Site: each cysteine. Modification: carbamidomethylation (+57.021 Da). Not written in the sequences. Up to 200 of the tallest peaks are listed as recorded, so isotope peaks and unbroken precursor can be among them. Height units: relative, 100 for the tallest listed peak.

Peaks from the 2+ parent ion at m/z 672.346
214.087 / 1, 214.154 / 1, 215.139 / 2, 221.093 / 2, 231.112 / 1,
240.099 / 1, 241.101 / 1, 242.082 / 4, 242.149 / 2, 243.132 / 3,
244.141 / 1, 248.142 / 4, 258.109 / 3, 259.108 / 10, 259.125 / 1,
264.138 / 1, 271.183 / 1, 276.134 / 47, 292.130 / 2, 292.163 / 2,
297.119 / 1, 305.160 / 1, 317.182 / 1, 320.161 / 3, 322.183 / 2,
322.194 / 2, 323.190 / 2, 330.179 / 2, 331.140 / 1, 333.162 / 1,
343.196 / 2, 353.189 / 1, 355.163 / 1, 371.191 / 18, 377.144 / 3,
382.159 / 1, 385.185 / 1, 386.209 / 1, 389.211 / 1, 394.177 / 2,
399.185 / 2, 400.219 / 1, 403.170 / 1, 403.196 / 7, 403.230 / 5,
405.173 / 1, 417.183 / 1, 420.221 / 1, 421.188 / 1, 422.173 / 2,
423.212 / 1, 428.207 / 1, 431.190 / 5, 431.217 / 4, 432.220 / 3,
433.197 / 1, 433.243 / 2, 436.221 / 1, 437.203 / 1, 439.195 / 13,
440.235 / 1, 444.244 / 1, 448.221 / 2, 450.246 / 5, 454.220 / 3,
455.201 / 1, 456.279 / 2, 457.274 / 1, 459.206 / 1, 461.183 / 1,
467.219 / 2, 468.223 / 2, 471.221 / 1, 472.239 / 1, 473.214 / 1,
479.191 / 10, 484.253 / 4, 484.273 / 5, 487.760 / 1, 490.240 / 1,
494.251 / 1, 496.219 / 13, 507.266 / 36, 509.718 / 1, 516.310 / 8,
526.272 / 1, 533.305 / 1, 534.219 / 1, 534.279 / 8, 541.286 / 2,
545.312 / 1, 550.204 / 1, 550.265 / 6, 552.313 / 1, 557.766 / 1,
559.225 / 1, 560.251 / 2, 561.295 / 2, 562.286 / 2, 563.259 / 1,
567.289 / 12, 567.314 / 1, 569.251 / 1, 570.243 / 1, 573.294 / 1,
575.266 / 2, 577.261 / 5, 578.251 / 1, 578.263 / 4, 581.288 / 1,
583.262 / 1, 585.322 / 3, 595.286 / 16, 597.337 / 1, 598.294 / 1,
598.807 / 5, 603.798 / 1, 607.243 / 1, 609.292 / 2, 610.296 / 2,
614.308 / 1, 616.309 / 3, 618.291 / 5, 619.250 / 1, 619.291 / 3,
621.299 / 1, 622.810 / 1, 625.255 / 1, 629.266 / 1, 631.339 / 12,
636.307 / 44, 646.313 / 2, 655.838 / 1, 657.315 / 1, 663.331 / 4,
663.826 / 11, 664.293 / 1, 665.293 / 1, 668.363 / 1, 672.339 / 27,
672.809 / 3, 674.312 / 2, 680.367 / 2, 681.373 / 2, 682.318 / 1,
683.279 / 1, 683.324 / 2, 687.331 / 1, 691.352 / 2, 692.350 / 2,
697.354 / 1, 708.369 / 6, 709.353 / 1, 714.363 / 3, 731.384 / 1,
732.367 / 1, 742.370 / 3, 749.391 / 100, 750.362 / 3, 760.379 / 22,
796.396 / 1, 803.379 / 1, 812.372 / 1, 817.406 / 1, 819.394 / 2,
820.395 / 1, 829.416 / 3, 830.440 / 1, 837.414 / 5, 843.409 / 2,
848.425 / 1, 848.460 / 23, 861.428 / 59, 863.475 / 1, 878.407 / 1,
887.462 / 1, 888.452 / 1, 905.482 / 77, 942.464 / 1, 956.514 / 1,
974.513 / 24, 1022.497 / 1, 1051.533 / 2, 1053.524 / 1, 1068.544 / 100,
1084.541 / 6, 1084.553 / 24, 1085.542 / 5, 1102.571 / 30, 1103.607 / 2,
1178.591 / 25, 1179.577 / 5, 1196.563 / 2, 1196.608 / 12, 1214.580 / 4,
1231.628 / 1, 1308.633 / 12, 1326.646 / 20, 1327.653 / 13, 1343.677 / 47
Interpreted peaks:
| m/z | ion |
|---|---|
| 322.18 | y2 +FR |
| 450.25 | y3 +Q |
| 507.27 | y4 +G |
| 636.31 | y5 +E |
| 749.39 | y6 +L |
| 848.46 | y7 +V |
| 905.48 | y8 +G |
| 1068.54 | y9 +Y |
| 1196.61 | y10 +Q |
| 598.81 | y10^2 |
| 276.13 | b2 +FQ |
| 439.20 | b3 +Y |
| 496.22 | b4 +G |
| 595.29 | b5 +V |
| 708.37 | b6 +L |
| 837.41 | b7 +E |
| 1022.50 | b9 +GQ |
| 305.16 | y2-NH3 |
| 490.24 | y4-NH3 |
| 618.29 | y5-H2O |
| 731.38 | y6-H2O |
| 732.37 | y6-NH3 |
| 830.44 | y7-H2O |
| 887.46 | y8-H2O |
| 888.45 | y8-NH3 |
| 444.24 | y8-H2O^2 |
| 1178.59 | y10-H2O |
| 1179.58 | y10-NH3 |
| 259.11 | b2-NH3 |
| 421.19 | b3-H2O |
| 422.17 | b3-NH3 |
| 479.19 | b4-NH3 |
| 819.39 | b7-H2O |
| 248.14 | a2 |
| 468.22 | a4 |
| 567.29 | a5 |
| 663.33 | parent-H2O^2 |
| 663.83 | parent-NH3^2 |
| 672.34 | parent^2 |
| 1343.68 | parent |
| 221.09 | int YG |
| 292.13 | int QY |
| 320.16 | int YGV |
| 433.24 | int YGVL |
| 448.22 | int QYGV |
| 619.29 | y5-H2O isotope |
| 820.40 | b7-H2O isotope |
Peptide: FQYGVLEGQFR
How sure: strong
Modified residues: none | Bond coverage: 9 of 10 | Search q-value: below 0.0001 | Organism: Akkermansia muciniphila | Precursor neutral mass: 1342.677 Da | Order not fixed by the main ion series: F10-R11
Probable co-eluting peptide: LEQLTEDLLDR, 2+, precursor 672.85. Ions: b2 243.13, b3 371.19, y3 403.23, b4 484.27, y4 516.31, b5 585.32, y5 631.34, b6 714.36, y6 760.38, y7 861.43, y8 974.51, y9 1102.57

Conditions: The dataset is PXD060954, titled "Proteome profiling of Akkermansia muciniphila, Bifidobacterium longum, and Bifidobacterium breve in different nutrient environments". Sampled organism(s): Akkermansia muciniphila ATCC BAA-835. Sample conditions: strain: ATCC BAA-835; treatment: monoculture; medium: BHI base medium; material: cell pellet; time: 24 h. The digesting enzyme was trypsin. The instrument used was timsTOF Pro.